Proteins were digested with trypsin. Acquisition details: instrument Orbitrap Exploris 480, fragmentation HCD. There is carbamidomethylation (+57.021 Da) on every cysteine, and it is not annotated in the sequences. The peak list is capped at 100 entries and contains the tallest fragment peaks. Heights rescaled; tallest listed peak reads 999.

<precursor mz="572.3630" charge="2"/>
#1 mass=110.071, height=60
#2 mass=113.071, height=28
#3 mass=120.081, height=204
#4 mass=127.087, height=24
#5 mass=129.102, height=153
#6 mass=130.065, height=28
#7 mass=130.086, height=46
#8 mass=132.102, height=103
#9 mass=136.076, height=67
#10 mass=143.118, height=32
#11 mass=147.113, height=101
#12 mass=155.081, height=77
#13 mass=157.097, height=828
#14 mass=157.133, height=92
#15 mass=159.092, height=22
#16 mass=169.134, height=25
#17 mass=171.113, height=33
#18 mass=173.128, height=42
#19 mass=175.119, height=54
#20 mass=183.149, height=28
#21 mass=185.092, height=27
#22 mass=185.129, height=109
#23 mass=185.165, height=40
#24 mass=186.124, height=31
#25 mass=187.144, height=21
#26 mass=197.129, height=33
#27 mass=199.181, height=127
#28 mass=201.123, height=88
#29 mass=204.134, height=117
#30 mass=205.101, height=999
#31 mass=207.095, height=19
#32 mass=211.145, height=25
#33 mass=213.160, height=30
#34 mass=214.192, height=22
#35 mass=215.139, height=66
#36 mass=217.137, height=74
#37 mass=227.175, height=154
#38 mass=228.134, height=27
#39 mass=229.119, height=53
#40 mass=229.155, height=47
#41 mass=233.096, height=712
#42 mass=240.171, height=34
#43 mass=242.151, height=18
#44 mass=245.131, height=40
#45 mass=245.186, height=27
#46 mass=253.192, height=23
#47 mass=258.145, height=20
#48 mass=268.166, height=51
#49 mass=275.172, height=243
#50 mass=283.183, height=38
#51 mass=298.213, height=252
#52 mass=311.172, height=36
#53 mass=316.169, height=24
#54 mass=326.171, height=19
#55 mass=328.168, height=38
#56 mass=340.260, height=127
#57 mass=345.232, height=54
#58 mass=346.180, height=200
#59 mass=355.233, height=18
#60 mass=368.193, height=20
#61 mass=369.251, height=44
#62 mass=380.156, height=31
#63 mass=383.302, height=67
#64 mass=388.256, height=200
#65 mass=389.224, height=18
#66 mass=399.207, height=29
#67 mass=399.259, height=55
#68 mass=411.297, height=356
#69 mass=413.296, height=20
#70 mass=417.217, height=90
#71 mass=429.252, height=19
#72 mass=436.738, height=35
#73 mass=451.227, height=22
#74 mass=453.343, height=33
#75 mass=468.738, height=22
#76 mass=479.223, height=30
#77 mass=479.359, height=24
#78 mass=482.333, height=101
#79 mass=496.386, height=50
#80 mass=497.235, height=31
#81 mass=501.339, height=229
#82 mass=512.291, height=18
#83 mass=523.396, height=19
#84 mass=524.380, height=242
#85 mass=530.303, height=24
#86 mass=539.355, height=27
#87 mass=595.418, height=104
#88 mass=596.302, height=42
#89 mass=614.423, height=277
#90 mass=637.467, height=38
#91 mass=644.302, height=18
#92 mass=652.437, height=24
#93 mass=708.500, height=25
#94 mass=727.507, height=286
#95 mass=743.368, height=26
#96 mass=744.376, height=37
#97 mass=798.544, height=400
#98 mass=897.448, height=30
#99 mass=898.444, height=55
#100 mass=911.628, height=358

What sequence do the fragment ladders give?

At charge 2+, a precursor m/z of 572.3630 gives a neutral mass of 1142.711 Da.

Starting from water plus a proton (19.018), the y series reads from the C-terminus:
y1 147.113: +128.095 = K
y2 204.134: +57.021 = G
y3 275.172: +71.038 = A
y4 388.256: +113.084 = L/I
y5 501.339: +113.083 = L/I
y6 614.423: +113.084 = L/I
y7 727.507: +113.084 = L/I
y8 798.544: +71.037 = A
y9 911.628: +113.084 = L/I
Intact peptide (MH+) less the final y ion: 232.09 = possibly M + T

Reading the b ions from the N-terminus, with a proton (1.007) as the start:
b2 233.096: +232.089 = possibly M + T
b3 346.180: +113.084 = L/I
b4 417.217: +71.037 = A
b5 530.303: +113.086 = L/I

What the steps support is {232.089}LALLLLAGK; they leave the rest open. Mass does not tell L from I, so L stands for either.

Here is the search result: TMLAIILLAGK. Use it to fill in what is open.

TM weighs 232.088, for the gap of 232.089.
Whole peptide: calculated 1142.710 Da, measured 1142.711.

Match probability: 99%
Peak assignments: y1-H2O (129.102), y1-NH3 (130.086), y1 (147.113), internal LA-CO (157.133), internal LA (185.129), y2-H2O (186.124), internal II-CO (199.181), y2 (204.134), a2 (205.101), internal ML-CO (217.137), internal II (227.175), b2 (233.096), internal LAG (242.151), internal ML (245.131), y3-NH3 (258.145), y3 (275.172), internal LAI (298.213), internal MLA (316.169), b3-H2O (328.168), internal IIL (340.260), b3 (346.180), internal LLAG (355.233), y4 (388.256), a4 (389.224), b4-H2O (399.207), internal LAII (411.297), b4 (417.217), internal MLAI (429.252), internal IILL (453.343), y5 (501.339), b5-H2O (512.291), b5 (530.303), y6 (614.423), y7 (727.507), y8 (798.544), y9 (911.628)